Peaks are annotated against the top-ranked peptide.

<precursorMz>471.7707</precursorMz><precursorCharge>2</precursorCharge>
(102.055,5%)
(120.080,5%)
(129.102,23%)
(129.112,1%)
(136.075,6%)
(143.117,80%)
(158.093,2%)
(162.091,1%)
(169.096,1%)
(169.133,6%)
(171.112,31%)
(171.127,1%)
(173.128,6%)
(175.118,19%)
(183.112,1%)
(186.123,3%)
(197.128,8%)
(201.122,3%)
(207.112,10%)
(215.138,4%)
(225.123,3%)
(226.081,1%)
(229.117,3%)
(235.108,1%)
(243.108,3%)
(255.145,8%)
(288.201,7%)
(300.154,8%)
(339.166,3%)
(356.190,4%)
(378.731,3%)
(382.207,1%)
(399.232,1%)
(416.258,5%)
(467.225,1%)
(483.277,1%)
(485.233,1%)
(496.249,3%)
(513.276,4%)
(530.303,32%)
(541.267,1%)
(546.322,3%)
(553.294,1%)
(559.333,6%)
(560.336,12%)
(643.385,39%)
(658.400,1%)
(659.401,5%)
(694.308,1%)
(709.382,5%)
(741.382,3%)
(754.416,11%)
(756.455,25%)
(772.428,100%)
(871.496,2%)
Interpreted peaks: 175.12 y1+ +R, 288.20 y2+ +L, 416.26 y3+ +Q, 530.30 y4+ +N, 643.39 y5+ +L, 772.43 y6+ +E, 871.50 y7+ +V, 171.11 b2+ +AV, 300.15 b3+ +E, 158.09 y1-NH3+, 399.23 y3-NH3+, 513.28 y4-NH3+, 754.42 y6-H2O+, 143.12 a2+, 201.12 int VE-CO, 229.12 int VE, 243.11 int NQ, 356.19 int LNQ, 485.23 int ELNQ, 102.06 imm(E), 129.11 imm(R)
Assignment: AVELNQLR [high, 99%]
Mods: none; Monoisotopic mass: 941.5294 Da; Precursor error: -2.7 ppm; Bonds covered: 7 of 7; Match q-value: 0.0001; Protein match: T-protein (VC_0696, Q9KU33); Location: 2-9; Taxon: Vibrio cholerae; Stretches of unproven order: none

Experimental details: The specimen is from Vibrio cholerae O1 biovar El Tor str. N16961. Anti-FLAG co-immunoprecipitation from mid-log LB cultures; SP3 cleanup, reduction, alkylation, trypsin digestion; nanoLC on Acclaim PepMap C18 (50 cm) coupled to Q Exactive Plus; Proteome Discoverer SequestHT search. The sample: material: cell lysate immunoprecipitate; genotype: wild type with SPA-tagged vcdP over-expression plasmid; treatment: anti-FLAG pull-down; medium: LB; time: mid-log phase. Enzyme used for proteolysis: trypsin. The measurements used Q Exactive Plus as the mass spectrometer and HCD for fragmentation.